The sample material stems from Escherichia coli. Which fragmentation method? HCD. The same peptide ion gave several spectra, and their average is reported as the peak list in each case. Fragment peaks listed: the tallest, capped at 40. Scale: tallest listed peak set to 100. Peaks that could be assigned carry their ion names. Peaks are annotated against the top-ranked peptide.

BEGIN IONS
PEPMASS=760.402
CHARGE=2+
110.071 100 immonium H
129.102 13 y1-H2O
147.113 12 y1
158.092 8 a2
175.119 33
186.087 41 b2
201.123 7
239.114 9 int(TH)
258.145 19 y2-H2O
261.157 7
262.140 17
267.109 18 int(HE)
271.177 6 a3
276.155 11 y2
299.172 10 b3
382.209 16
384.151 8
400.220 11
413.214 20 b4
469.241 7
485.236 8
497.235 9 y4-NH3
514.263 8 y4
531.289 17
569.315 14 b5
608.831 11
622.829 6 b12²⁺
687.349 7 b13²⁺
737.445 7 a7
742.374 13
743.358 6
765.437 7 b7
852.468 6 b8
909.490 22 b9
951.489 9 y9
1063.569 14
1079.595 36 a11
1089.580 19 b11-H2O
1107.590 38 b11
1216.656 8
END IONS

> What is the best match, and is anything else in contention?
ANINRPVSGPTHEK 0.99

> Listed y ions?
y1, y2, y4 and y9.

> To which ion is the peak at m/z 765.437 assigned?
m/z 765.437 corresponds to b7, i.e. the first 7 residues (ANINRPV), charge 1+.